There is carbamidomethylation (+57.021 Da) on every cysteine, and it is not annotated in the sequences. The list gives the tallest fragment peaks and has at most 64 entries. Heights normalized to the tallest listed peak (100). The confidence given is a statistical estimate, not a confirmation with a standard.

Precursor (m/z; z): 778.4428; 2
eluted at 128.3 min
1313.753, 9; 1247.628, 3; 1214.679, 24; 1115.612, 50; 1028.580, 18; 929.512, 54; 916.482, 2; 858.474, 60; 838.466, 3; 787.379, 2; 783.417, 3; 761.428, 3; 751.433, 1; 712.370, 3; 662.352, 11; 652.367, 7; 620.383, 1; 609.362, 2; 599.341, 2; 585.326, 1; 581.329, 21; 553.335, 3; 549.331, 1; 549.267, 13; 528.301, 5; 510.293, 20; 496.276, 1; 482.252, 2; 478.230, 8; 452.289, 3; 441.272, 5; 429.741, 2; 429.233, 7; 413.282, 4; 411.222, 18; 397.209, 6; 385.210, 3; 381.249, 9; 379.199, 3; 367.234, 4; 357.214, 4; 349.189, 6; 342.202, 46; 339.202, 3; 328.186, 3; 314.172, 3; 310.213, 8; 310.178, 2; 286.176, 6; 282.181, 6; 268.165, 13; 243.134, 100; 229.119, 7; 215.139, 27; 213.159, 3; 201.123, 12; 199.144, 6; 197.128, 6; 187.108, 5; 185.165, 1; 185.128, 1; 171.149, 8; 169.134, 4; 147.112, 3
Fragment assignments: 147.112 (y(1) +K), 349.189 (y(3) +AM), 478.230 (y(4) +E), 549.267 (y(5) +A), 662.352 (y(6) +L), 761.428 (y(7) +V), 858.474 (y(8) +P), 429.741 (y(8)^2), 929.512 (y(9) +A), 1028.580 (y(10) +V), 1115.612 (y(11) +S), 1214.679 (y(12) +V), 1313.753 (y(13) +V), 243.134 (b(2) +IE), 342.202 (b(3) +V), 441.272 (b(4) +V), 528.301 (b(5) +S), 510.293 (b(5)-H2O), 609.362 (b(6)-H2O), 215.139 (a(2)), 169.134 (int PV-CO), 171.149 (int VV-CO), 185.128 (int LA), 185.165 (int VL-CO), 187.108 (int VS), 197.128 (int PV), 199.144 (int VV), 201.123 (int EV-CO), 213.159 (int VL), 229.119 (int EV), 268.165 (int VAP), 286.176 (int VVS), 310.178 (int EVV-H2O), 310.213 (int PVL), 314.172 (int LAE), 328.186 (int EVV), 357.214 (int VSVA), 367.234 (int VAPV), 381.249 (int APVL), 385.210 (int LAEA), 581.329 (int PVLAEA)
Proposed peptide: IEVVSVAPVLAEAMK
Probability: 99%
Formula: C70H122N16O21S
Monoisotopic mass: 1554.8691 Da
Explained intensity: 87%
Bonds covered: 12 of 14
Source protein: Ribose-phosphate pyrophosphokinase (prs, A0A1Z3N6K3)
Organism: Bdellovibrio bacteriovorus
Neutral mass: 1554.871 Da
Residues whose order the peaks leave open: I1-E2, A13-M14

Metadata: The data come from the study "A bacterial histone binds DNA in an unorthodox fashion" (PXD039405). Sample details: organism: Bdellovibrio bacteriovorus; material: cells; extract: whole cell extract; method: Q Exactive, HCD, 120 min gradient. The digest was prepared with trypsin. Fragmentation | HCD.